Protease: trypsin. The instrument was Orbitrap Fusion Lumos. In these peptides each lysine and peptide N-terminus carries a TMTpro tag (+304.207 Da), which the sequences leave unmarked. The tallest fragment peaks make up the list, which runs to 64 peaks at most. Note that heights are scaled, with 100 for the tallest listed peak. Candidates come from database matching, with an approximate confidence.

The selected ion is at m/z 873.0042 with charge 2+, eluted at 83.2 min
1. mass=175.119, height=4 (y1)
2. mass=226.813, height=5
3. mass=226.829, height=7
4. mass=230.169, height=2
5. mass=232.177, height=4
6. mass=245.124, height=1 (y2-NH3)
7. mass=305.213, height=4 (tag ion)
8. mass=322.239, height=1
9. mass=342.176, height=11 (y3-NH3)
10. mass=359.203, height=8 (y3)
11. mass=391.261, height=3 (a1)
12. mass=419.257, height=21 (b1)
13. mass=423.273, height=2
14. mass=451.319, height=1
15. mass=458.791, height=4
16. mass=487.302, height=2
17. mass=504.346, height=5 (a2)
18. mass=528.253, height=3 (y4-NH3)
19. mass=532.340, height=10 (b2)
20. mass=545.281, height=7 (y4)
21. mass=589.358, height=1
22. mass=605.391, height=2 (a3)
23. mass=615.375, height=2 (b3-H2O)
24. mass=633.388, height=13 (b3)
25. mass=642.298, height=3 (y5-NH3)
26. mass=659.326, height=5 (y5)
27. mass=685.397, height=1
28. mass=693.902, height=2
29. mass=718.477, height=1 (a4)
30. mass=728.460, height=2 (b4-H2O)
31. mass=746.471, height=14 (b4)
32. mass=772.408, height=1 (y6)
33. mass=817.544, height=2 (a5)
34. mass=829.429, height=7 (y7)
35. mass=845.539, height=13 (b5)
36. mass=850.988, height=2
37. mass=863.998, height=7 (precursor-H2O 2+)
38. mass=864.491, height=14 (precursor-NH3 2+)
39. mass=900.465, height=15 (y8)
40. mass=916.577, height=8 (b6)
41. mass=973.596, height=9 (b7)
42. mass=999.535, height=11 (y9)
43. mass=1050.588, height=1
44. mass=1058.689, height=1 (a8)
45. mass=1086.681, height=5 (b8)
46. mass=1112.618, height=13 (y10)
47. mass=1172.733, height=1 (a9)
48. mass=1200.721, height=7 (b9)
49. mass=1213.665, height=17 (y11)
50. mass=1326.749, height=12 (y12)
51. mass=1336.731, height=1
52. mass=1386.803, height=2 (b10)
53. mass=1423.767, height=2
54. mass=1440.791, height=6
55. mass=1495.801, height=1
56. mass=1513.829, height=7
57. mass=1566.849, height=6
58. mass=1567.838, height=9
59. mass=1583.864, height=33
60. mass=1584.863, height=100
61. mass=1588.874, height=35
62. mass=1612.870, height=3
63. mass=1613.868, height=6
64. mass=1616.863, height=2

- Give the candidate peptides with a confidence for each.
  NLTLVAGINWPSR (high)

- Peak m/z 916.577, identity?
  The peak at m/z 916.577 is b6: the first 6 residues (NLTLVA), charge 1+.